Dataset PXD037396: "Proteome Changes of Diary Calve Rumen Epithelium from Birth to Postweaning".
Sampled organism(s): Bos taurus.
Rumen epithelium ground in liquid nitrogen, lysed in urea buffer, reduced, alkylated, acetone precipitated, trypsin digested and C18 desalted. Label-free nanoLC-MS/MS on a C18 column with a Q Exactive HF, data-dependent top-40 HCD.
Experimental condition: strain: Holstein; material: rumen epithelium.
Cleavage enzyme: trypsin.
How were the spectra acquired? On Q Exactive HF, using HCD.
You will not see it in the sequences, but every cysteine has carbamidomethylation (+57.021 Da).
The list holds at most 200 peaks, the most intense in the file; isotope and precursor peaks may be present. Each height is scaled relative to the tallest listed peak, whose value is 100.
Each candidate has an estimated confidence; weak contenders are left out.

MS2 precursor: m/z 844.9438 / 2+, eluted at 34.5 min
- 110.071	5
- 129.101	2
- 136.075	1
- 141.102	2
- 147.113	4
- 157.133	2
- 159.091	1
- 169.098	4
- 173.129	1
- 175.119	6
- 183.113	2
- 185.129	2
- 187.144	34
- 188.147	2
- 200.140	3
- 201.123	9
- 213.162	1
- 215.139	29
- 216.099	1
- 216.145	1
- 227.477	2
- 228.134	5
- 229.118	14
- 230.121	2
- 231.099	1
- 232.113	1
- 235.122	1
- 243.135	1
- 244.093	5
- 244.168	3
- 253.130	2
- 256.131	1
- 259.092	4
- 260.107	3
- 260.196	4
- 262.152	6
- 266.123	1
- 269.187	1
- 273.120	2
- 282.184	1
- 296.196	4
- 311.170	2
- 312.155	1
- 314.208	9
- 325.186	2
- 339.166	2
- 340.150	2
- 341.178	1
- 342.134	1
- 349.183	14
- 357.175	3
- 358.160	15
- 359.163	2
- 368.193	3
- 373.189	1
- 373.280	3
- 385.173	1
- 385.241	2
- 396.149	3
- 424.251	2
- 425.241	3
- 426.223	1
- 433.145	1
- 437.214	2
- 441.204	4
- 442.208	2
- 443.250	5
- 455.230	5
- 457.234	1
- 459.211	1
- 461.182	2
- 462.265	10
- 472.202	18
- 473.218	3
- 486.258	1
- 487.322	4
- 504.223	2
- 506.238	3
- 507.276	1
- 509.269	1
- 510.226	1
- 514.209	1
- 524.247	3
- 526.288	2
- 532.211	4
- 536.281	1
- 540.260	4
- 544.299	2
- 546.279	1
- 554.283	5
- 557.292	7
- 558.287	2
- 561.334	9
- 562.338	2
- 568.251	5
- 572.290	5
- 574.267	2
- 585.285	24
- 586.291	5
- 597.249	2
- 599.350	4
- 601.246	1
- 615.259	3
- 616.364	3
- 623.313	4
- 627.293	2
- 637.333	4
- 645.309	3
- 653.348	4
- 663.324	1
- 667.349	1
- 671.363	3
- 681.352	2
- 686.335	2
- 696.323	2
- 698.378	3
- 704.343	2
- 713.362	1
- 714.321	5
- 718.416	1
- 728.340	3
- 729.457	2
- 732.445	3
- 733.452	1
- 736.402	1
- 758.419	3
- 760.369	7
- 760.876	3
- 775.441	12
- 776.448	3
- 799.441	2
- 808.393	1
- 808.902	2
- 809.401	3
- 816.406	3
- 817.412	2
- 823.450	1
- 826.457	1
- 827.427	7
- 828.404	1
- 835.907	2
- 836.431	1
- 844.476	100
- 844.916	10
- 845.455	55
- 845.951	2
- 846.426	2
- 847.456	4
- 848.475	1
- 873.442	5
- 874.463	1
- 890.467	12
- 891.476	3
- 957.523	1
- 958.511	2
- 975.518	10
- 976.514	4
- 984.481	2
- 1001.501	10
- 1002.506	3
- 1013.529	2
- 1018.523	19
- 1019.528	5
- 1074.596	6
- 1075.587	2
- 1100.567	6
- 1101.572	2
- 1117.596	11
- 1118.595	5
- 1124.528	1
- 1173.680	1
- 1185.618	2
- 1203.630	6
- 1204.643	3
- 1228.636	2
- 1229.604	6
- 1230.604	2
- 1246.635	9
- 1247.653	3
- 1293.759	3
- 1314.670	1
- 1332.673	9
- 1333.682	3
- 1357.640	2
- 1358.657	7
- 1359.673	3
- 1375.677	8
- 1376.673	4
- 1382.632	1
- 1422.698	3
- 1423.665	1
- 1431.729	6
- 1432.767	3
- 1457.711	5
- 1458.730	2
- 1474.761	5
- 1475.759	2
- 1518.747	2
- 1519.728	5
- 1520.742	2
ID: TIVEEVQDGR(cit)VISSR
Match confidence: highly likely
Not ruled out: none close
Mods: citrullination on R10 | Monoisotopic mass: 1687.8741 Da | Bonds covered: 13 of 14 | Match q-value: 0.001 | Measured neutral mass: 1687.873 Da | Residues whose order the peaks leave open: T1-I2
Ion assignments:
- 187.144: a2
- 215.139: b2
- 1018.523: y9
- 472.202: int. EVQD
- 358.160: int. VEE
- 349.183: y3
- 229.118: int. VE
- 775.441: y7
- 890.467: y8
- 1117.596: y10
- 1001.501: y9-17
- 462.265: y4
- 561.334: y5
- 314.208: b3
- 201.123: int. IS
- 1246.635: y11
- 1375.677: y12
- 1358.657: y12-17
- 175.119: y1
- 1229.604: y11-17
- 262.152: y2
- 1100.567: y10-17
- 873.442: y8-17
- 1019.528: y9 13C
- 572.290: b5
- 244.093: int. QD
- 443.250: b4
- 1457.711: y13-17
- 554.283: b5-18
- 1118.595: y10 13C
- 228.134: int. VQ
- 259.092: int. EE
- 1376.673: y12 13C
- 296.196: b3-18
- 653.348: b6-18
- 1002.506: y9-17 13C
- 200.140: int. VQ-28
- 776.448: y7 13C
- 425.241: b4-18
- 671.363: b6
- 357.175: int. EVQ
- 891.476: y8 13C
- 758.419: y7-17
- 1101.572: y10-17 13C
- 183.113: int. IS-18
- 1230.604: y11-17 13C
- 1228.636: y11-18
- 359.163: int. VEE 13C
- 562.338: y5 13C
- 188.147: a2 13C
- 339.166: int. EVQ-18
- 340.150: int. VEE-18
- 544.299: a5
- 230.121: int. VE 13C
- 718.416: y6
- 216.145: b2 13C
- 836.431: p-17^2
- 216.099: int. QD-28
- 231.099: int. EE-28
- 173.129: int. IS-28